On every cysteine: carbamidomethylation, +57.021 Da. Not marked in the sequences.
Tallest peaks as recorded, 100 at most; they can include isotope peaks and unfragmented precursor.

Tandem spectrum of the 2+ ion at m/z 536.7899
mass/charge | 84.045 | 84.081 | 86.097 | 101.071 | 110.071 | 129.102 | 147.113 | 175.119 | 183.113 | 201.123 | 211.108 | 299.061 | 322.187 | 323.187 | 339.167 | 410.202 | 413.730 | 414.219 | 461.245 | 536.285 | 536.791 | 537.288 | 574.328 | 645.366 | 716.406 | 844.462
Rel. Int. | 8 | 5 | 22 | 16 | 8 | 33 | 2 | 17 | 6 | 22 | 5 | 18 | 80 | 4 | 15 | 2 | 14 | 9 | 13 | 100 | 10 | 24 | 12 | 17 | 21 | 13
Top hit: EVQAAINATR
Probability: 99%
Modifications: none
Molecular formula: C44H77N15O16
Monoisotopic mass: 1071.5673 Da
Mass error: -1.9 ppm
Intensity explained: 44%
Bond coverage: 6 of 9
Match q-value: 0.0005
Species: Pseudomonas putida
Neutral mass: 1071.565 Da
Order taken from the database: E1-V2, N7-T9
Ions assigned: 84.045 [imm. E-H2O] | 86.097 [imm. L/I] | 101.071 [imm. Q] | 175.119 [y1] | 201.123 [a2] | 211.108 [b2-H2O] | 339.167 [b3-H2O] | 410.202 [b4-H2O] | 413.730 [y8-H2O++] | 414.219 [y8-NH3++] | 461.245 [y4] | 536.791 [precursor++] | 574.328 [y5] | 645.366 [y6] | 716.406 [y7] | 844.462 [y8]

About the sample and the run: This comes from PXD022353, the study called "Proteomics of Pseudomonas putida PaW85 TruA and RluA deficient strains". organism=Pseudomonas putida KT2440. Peptides were produced with trypsin as the protease. Measured on LTQ Orbitrap XL.